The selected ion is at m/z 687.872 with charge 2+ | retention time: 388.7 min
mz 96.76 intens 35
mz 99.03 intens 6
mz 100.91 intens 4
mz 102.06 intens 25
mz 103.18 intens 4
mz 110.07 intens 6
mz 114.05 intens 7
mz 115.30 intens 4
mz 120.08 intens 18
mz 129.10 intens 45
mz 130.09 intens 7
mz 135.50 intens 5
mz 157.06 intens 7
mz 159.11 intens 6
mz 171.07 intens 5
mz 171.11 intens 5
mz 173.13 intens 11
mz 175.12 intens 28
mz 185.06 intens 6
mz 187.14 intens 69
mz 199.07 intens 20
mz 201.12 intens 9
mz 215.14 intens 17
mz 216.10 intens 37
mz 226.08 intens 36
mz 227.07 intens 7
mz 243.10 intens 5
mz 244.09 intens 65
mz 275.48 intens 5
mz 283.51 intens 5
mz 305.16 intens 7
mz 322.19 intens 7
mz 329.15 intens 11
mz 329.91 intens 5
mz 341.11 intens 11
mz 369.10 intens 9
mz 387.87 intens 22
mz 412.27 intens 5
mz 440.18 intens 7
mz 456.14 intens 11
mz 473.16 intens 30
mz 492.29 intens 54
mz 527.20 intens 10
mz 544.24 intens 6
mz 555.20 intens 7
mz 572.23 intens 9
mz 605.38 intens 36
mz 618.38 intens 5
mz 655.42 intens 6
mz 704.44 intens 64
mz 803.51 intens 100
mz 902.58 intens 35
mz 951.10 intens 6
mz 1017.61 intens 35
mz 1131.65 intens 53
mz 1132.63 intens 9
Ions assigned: y1 +R = 175.12 | y2 +F = 322.19 | y4 +GL = 492.29 | y5 +L = 605.38 | y6 +V = 704.44 | y7 +V = 803.51 | y8 +V = 902.58 | y9 +D = 1017.61 | y10 +N = 1131.65 | b2 +NE = 244.09 | b4 +ND = 473.16 | b5 +V = 572.23 | y2-NH3 = 305.16 | b2-H2O = 226.08 | b2-NH3 = 227.07 | b3-NH3 = 341.11 | b4-NH3 = 456.14 | b5-NH3 = 555.20 | a2 = 216.10 | int. LG = 171.11 | int. NDV = 329.15 | E immonium = 102.06 | F immonium = 120.08
Peptide call: NENDVVVLGLFR
How sure: 99%
Theoretical neutral mass: 1373.7303 Da
Share of listed intensity explained: 65%
Backbone bonds with an ion: 9 of 11
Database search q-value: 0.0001
Precursor neutral mass: 1373.729 Da
Order taken from the database: N1-E2, G9-L10

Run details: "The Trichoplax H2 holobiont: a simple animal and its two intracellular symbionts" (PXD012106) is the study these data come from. Source species: Trichoplax sp. H2. Experimental condition: material: whole animals. Digest: trypsin. Spectra were recorded on Q Exactive using HCD fragmentation.